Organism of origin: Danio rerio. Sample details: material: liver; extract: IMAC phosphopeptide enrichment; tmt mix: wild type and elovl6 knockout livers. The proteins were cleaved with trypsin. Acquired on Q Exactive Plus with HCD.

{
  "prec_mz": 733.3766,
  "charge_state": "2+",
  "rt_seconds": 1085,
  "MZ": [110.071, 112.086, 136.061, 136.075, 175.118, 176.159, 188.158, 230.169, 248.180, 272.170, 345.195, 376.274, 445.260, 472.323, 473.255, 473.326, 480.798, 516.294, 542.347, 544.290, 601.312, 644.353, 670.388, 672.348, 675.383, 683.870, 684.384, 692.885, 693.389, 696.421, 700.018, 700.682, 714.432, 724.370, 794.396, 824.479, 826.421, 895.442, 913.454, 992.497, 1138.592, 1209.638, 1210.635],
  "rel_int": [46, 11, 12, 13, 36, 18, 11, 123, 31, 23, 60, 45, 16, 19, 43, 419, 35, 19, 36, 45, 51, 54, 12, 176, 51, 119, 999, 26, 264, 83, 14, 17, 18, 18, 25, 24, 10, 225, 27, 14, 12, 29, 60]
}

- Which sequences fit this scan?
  {"(tmt)-DQAGAPGS(ph)PK(tmt)": "near certain, 99%"}

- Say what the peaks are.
  m/z 376.27: y1 +K(tmt)
m/z 473.33: y2 +P
m/z 794.40: y5 +PGS(ph)
m/z 345.20: b1 +(tmt)-D
m/z 473.26: b2 +Q
m/z 544.29: b3 +A
m/z 601.31: b4 +G
m/z 672.35: b5 +A
m/z 826.42: b7 +PG
m/z 542.35: y3-H3PO4
m/z 696.42: y5-H3PO4
m/z 824.48: y7-H3PO4
m/z 895.44: b8-H3PO4
m/z 992.50: b9-H3PO4
m/z 445.26: a2
m/z 516.29: a3
m/z 644.35: a5
m/z 684.38: precursor-H3PO4²⁺
m/z 724.37: precursor-H2O²⁺
m/z 230.17: whole tag

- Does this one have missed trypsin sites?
  Missed cleavages: none.

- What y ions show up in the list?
  y1, y2 and y5.

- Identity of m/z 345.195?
  The signal at m/z 345.195 is annotated b1: the first residue (D), charge 1+.